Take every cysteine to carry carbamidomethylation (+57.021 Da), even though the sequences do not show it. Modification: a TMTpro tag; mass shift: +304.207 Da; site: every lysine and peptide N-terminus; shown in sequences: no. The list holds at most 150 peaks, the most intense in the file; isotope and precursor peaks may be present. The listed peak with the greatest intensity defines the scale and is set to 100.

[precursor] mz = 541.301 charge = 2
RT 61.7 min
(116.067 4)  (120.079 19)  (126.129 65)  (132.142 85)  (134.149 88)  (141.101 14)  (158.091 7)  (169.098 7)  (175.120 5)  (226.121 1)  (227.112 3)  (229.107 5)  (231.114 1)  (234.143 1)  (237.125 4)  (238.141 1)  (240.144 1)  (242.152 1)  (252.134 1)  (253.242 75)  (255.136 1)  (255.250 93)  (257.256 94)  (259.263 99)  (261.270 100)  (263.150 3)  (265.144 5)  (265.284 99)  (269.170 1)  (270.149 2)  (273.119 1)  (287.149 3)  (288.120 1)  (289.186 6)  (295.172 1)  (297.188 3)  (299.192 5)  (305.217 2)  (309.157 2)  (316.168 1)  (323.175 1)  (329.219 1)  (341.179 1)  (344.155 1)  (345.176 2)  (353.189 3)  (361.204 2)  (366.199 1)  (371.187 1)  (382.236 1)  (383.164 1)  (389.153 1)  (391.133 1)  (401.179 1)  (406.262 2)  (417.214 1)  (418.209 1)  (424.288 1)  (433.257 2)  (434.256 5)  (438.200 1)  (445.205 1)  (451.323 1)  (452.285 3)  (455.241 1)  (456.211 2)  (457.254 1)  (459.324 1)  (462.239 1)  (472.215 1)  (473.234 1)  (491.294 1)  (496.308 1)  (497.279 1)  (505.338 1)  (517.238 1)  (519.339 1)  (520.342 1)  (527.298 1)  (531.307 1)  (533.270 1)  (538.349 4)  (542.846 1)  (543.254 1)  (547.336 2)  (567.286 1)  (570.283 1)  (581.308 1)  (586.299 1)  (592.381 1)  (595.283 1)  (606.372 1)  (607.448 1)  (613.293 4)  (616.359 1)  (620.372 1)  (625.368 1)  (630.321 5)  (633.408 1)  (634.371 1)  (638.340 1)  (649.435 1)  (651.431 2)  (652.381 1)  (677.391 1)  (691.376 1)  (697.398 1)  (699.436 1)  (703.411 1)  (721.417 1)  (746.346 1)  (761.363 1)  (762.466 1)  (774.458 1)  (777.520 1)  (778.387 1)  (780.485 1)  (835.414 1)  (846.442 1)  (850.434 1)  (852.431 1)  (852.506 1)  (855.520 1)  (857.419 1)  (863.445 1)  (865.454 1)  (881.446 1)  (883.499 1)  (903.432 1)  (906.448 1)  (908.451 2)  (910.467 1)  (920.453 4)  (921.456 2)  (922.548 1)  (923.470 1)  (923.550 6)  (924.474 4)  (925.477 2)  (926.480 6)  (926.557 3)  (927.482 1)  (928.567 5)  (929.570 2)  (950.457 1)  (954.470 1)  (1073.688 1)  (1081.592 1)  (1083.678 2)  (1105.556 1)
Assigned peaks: no assignments
Call: no confident match

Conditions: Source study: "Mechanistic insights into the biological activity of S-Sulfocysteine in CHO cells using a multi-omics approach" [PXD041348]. The sample was sourced from Cricetulus griseus. Conditions of this sample: run type: fraction series; strain: CHO-K1 GS; material: cells; extract: tryptic peptides, high pH reversed-phase fraction; fraction: fraction 2. Proteins were cut into peptides with trypsin. The experiment used timsTOF Pro as its mass spectrometer.